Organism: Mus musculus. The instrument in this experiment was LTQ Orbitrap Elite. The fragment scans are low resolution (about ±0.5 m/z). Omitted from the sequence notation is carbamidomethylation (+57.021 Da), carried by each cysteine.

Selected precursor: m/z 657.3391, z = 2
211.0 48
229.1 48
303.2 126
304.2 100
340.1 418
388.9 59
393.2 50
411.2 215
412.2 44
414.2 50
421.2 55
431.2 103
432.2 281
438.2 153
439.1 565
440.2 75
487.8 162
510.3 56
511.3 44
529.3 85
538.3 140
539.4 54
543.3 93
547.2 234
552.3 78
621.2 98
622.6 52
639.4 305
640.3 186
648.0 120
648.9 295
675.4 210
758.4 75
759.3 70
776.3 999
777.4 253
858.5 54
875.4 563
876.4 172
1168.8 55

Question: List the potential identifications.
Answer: [-17.0265]-QVEVVTQDERK
Match probability: 0.99

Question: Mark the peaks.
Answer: 303.2: y2 | 432.2: y3 | 547.2: y4 | 675.4: y5 | 776.3: y6 | 388.9: y6++ | 875.4: y7 | 438.2: y7++ | 487.8: y8++ | 552.3: y9++ | 211.0: b2 | 340.1: b3 | 439.1: b4 | 538.3: b5 | 639.4: b6 | 414.2: y3-H2O | 529.3: y4-H2O | 758.4: y6-H2O | 858.5: y7-NH3 | 543.3: y9-H2O++ | 421.2: b4-H2O | 621.2: b6-H2O | 411.2: a4 | 510.3: a5 | 440.2: b4 isotope | 539.4: b5 isotope | 777.4: y6 isotope | 876.4: y7 isotope

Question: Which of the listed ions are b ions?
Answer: b2, b3, b4, b5 and b6.

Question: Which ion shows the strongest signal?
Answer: The ion y6 gives the peak at m/z 776.3; it corresponds to the last 6 residues (TQDERK), charge 1+.

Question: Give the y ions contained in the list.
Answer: y2, y3, y4, y5, y6, y7, y8 and y9.

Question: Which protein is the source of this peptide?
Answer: OX-2 membrane glycoprotein (Cd200, O54901), residues 31 to 41.